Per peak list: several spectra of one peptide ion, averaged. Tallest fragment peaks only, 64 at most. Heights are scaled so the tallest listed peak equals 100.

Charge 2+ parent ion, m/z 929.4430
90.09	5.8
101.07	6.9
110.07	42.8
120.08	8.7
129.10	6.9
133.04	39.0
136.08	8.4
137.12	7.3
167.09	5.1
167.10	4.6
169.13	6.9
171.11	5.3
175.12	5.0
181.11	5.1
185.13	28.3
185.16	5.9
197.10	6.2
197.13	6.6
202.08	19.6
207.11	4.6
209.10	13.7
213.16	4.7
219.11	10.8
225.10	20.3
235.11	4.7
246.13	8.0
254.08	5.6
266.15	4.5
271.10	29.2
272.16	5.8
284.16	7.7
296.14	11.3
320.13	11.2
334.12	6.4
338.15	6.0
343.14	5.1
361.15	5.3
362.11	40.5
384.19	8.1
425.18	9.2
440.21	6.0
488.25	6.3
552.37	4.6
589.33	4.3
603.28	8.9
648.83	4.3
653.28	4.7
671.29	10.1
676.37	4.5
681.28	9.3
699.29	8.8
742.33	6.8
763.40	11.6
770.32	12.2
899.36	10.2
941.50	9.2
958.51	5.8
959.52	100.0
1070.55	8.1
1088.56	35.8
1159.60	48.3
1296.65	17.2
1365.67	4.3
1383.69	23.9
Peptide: SNC[Carbamidomethyl]ISHAEPVSSSFAVR[Label:13C(6)15N(4)], probability 99%
Molecular formula: C71[13C]6H122N20[15N]4O27S; Theoretical neutral mass: 1856.8715 Da; Matched intensity: 81%; Backbone bonds with an ion: 11 of 16; Protein match: Aspartate carbamoyltransferase regulatory chain (pyrI, P0A7F3); Protein positions: 112-128; Protein's organism: Escherichia coli
Peak identities: 110.07 [immonium H]; 120.08 [immonium F]; 133.04 [immonium C(cam)]; 169.13 [int. PV-CO]; 171.11 [int. AV]; 181.11 [int. HA-CO]; 185.13 [y(1)+]; 197.10 [int. SH-CO]; 197.13 [int. PV]; 202.08 [b(2)+]; 207.11 [int. SF-CO]; 209.10 [int. HA]; 219.11 [int. FA]; 225.10 [int. SH]; 235.11 [int. SF]; 266.15 [int. PVS-H2O]; 284.16 [int. PVS]; 296.14 [int. SHA]; 320.13 [int. HAE-H2O]; 334.12 [a(3)+]; 338.15 [int. HAE]; 343.14 [int. C[Carbamidomethyl]IS-H2O]; 361.15 [int. C[Carbamidomethyl]IS]; 362.11 [b(3)+]; 425.18 [int. SHAE]; 589.33 [y(5)+]; 648.83 [y(12)++]; 671.29 [a(6)+]; 676.37 [y(6)+]; 681.28 [b(6)-H2O+]; 699.29 [b(6)+]; 742.33 [a(7)+]; 763.40 [y(7)+]; 770.32 [b(7)+]; 899.36 [b(8)+]; 941.50 [y(9)-H2O+]; 959.52 [y(9)+]; 1070.55 [y(10)-H2O+]; 1088.56 [y(10)+]; 1159.60 [y(11)+]; 1296.65 [y(12)+]; 1365.67 [y(13)-H2O+]; 1383.69 [y(13)+]

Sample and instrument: Derived from Escherichia coli. Method used for fragmentation: HCD.